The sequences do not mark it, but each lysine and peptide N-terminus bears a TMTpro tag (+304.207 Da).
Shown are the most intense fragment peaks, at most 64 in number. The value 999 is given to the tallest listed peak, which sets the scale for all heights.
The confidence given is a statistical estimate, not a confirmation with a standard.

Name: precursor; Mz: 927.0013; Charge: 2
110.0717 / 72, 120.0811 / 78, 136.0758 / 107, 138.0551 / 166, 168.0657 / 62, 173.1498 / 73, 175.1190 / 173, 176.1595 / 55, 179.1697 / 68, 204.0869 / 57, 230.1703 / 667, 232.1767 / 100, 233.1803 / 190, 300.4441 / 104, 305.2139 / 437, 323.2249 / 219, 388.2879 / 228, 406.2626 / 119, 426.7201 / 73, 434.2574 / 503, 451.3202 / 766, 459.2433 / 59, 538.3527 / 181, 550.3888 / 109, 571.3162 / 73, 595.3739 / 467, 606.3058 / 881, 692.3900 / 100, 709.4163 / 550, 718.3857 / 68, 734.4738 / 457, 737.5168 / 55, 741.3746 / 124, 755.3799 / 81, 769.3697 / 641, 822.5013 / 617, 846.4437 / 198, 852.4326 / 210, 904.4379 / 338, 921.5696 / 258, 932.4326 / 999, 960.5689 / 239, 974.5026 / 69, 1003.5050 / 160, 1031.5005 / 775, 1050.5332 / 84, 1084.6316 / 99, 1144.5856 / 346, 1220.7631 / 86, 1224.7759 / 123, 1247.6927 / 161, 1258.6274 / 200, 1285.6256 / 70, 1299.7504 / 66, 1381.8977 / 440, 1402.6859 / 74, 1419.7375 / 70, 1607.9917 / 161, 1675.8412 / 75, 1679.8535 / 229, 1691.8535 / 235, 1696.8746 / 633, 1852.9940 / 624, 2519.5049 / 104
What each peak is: {"451.3202": "y1", "538.3527": "y2", "595.3739": "y3", "709.4163": "y4", "822.5013": "y5", "921.5696": "y6", "1084.6316": "y7", "1247.6927": "y8", "1419.7375": "y10", "434.2574": "b1", "606.3058": "b3", "769.3697": "b4", "932.4326": "b5", "1031.5005": "b6", "1144.5856": "b7", "1258.6274": "b8", "1402.6859": "b10", "692.3900": "y4-NH3", "406.2626": "a1", "741.3746": "a4", "904.4379": "a5", "1003.5050": "a6", "1852.9940": "prec", "136.0758": "imm Y", "305.2139": "intact tag"}
Peptide: EGDYYVLNGSK (confident)
Modified residues: only the fixed ones
Elemental formula: C71[13C]14H131N15[15N]4O26
Calculated mass: 1851.9864 Da
Precursor mass error: +0.9 ppm
Share of listed intensity explained: 60%
Bonds covered: 9 of 10
Species: Homo sapiens
Observed mass: 1851.988 Da
Order not shown by the fragments: G2-D3

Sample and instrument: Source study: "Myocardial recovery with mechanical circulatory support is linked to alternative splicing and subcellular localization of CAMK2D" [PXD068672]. Source organism: Homo sapiens. The study looks for molecular signatures of myocardial recovery after left ventricular assist device (LVAD) support in heart failure. Paired pre- and post-LVAD left ventricular samples from responders and non-responders, plus non-failing control hearts, were profiled by TMTpro quantitative proteomics and phosphoproteomics. Conditions of this sample: material: left ventricular myocardium. Cleavage enzyme: trypsin. The instrument was Q Exactive HF-X. Processing: isotope clusters collapsed and converted to charge 1; other peaks left as measured.